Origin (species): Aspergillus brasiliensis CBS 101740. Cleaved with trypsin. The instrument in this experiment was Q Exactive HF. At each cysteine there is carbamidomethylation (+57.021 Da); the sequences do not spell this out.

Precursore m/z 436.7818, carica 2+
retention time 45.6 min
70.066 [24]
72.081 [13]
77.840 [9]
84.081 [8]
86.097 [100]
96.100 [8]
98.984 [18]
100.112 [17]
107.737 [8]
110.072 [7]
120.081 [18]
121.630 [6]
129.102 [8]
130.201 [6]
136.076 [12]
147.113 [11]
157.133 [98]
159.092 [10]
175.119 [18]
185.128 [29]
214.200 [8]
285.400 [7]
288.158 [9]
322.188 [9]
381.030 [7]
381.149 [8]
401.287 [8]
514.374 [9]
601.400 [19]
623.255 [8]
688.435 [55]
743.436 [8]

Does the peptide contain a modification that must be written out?
None.

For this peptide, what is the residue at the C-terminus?
That is arginine (R).

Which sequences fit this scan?
AISSLIIR [99%]

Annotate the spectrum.
L/I immonium at 86.097, a2 at 157.133, y1 at 175.119, b2 at 185.128, internal ISS at 288.158, y3 at 401.287, y4 at 514.374, y5 at 601.400, y6 at 688.435

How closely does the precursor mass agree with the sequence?
Using the theoretical m/z of 436.7818, one obtains an error of -0.1 ppm.

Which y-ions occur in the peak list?
y1, y3, y4, y5 and y6.